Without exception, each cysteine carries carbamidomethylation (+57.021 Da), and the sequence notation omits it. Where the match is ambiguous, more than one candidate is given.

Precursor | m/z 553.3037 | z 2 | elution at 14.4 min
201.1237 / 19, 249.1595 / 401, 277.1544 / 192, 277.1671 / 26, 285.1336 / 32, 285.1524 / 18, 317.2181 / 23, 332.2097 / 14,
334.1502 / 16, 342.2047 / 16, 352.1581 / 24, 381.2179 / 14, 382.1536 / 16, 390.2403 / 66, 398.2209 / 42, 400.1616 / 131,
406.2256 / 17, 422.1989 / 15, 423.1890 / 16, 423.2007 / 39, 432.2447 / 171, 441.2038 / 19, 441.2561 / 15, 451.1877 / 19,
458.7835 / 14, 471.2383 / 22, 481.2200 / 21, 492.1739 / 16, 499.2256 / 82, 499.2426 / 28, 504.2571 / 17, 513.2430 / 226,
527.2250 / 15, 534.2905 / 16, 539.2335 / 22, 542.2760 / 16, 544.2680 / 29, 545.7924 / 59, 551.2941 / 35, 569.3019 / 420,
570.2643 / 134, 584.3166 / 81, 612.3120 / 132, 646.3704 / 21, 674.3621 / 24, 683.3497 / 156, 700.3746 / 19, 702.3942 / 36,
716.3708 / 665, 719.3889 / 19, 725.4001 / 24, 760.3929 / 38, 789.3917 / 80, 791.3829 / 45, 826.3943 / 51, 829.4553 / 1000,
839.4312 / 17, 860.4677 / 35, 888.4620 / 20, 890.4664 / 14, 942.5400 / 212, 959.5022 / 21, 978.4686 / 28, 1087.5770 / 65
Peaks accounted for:
317.2181: y3
432.2447: y4
569.3019: y5
285.1524: y5^2+
716.3708: y6
829.4553: y7
942.5400: y8
277.1544: b2
390.2403: b3
674.3621: b5
789.3917: b6
888.4620: b7
959.5022: b8
201.1237: y2-NH3
551.2941: y5-H2O
406.2256: y7-H2O^2+
249.1595: a2
646.3704: a5
860.4677: a7
285.1336: int FH
352.1581: int HDV
398.2209: int IFH
400.1616: int FHD
423.2007: int HDVA
499.2256: int FHDV
513.2430: int IFHD
Peptide: YIIFHDVAK
Confidence: almost certain, 99%
Mods: none
Theoretical neutral mass: 1104.5968 Da
Error: -3.6 ppm
Bond coverage: 8 of 8
From protein: Uncharacterized oxidoreductase YKL107W (YKL107W, P34251)
Residues: 127-135
Order taken from the database: none

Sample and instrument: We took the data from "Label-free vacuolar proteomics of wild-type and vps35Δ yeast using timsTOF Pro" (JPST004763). Species sampled: Saccharomyces cerevisiae. The peptides result from digestion with trypsin. Which instrument? timsTOF Pro.